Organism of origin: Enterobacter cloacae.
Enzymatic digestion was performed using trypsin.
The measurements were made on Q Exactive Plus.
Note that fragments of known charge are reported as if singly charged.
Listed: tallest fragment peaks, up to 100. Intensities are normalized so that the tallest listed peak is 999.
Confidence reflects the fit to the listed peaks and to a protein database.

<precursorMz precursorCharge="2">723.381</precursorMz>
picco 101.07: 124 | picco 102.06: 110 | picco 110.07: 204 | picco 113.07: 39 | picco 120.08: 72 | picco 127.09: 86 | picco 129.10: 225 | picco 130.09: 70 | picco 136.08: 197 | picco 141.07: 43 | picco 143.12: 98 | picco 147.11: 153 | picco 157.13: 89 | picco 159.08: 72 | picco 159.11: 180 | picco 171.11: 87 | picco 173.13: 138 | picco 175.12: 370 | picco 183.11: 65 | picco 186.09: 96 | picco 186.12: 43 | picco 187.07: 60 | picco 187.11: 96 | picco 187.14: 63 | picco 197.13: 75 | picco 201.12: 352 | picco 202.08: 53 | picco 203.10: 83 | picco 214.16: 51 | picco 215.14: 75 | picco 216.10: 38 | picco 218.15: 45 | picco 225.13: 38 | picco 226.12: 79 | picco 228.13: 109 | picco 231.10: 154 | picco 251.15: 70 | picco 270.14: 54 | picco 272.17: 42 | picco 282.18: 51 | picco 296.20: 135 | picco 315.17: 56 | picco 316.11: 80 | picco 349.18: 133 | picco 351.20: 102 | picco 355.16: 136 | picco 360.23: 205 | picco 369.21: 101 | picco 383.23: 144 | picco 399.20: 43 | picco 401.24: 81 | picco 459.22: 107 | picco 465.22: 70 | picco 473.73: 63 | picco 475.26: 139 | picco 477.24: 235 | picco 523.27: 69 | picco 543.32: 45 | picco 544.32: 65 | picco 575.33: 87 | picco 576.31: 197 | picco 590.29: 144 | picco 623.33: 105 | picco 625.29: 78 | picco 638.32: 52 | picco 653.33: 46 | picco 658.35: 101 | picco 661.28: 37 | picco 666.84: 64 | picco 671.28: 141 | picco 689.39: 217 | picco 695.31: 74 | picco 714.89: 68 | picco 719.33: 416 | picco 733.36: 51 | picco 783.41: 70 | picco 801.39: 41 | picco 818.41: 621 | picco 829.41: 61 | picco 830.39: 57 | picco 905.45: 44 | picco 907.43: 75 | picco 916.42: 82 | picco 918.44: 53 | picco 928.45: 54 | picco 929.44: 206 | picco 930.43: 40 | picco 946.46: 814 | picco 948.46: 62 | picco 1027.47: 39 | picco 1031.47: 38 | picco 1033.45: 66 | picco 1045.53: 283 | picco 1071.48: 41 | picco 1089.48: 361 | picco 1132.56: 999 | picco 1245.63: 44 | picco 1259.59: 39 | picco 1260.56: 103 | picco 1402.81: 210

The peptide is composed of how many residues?
It contains 13 residues.

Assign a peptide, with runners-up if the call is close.
LSISVQVEDDGKR [0.99]

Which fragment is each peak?
| m/z | ion |
|---|---|
| 175.12 | y1 |
| 360.23 | y3 |
| 475.26 | y4 |
| 590.29 | y5 |
| 719.33 | y6 |
| 818.41 | y7 |
| 946.46 | y8 |
| 473.73 | y8++ |
| 1045.53 | y9 |
| 523.27 | y9++ |
| 1132.56 | y10 |
| 623.33 | y11++ |
| 666.84 | y12++ |
| 201.12 | b2 |
| 401.24 | b4 |
| 928.45 | y8-H2O |
| 465.22 | y8-NH3++ |
| 183.11 | b2-H2O |
| 296.20 | b3-H2O |
| 383.23 | b4-H2O |
| 173.13 | a2 |
| 159.11 | SV-CO internal |
| 186.12 | GK internal |
| 187.11 | SV internal |
| 228.13 | VQ internal |
| 315.17 | SVQ internal |
| 101.07 | Q immonium |
| 102.06 | E immonium |

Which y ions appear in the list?
y1, y3, y4, y5, y6, y7, y8, y9, y10, y11 and y12.